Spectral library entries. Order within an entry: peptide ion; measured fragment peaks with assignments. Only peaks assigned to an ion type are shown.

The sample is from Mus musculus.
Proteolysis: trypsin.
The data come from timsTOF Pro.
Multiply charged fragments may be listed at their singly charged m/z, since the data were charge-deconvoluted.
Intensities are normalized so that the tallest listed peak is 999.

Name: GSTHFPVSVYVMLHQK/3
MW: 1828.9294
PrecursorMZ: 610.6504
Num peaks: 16
382.192 240 internal MLH
383.166 535 b_4
412.230 483 y_3
502.244 298 a_5
512.220 143 b_5-18
530.233 999 b_5
656.354 671 y_5
698.359 300 a_7
726.349 373 b_7
755.419 482 y_6
795.375 617 b_8-18
813.390 198 b_8
814.389 204 b_8 iso1
894.444 296 b_9-18
912.468 176 b_9
918.496 431 y_7
Probability: 99%

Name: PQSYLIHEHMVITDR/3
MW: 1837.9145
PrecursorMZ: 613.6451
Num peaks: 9
625.811 322 y_10^2
668.326 235 b_11^2
763.894 375 y_12^2
807.408 233 y_13^2
862.923 92 y_14-17^2
1000.492 170 y_8
1137.553 437 y_9
1741.868 577 y_14
1838.923 999 p
Probability: 99%

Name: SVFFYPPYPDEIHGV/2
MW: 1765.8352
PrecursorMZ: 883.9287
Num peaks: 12
312.168 43 y_3
334.173 126 b_3
481.242 215 b_4
557.277 24 internal VFFY
626.293 86 b_5-18
741.348 43 b_6
766.375 116 y_7
838.428 24 b_7
929.428 32 y_8
1026.485 115 y_9
1123.541 999 y_10
1286.604 252 y_11
Probability: 99%